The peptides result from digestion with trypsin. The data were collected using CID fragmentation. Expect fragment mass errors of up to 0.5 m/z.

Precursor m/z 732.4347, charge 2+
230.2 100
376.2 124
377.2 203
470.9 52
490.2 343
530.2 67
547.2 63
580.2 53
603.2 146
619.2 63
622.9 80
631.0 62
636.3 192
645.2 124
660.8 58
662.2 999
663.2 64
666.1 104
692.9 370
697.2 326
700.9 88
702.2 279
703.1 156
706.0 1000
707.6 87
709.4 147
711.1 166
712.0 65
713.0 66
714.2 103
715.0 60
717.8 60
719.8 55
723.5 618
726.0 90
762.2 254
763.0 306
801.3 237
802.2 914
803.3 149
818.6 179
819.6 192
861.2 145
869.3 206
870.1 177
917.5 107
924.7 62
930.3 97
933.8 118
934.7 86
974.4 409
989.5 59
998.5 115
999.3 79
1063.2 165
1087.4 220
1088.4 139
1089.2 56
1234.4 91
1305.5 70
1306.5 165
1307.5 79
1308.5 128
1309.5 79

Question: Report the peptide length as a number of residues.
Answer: It has 9 residues.

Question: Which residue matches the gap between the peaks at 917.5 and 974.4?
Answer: A residue mass of 57.0, that of glycine (G), matches the observed gap of 56.9.

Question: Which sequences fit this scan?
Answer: (tmt)-FLGDAQLNK(tmt)
Estimated probability: 99%

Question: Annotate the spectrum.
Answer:
| m/z | ion |
|---|---|
| 376.2 | y1+ |
| 603.2 | y3+ |
| 802.2 | y5+ |
| 917.5 | y6+ |
| 974.4 | y7+ |
| 1087.4 | y8+ |
| 377.2 | b1+ |
| 547.2 | b3+ |
| 662.2 | b4+ |
| 530.2 | b3-NH3+ |
| 490.2 | y2+ or b2+ |
| 723.5 | p-H2O++ |
| 663.2 | b4+ 13C |
| 803.3 | y5+ 13C |
| 1088.4 | y8+ 13C |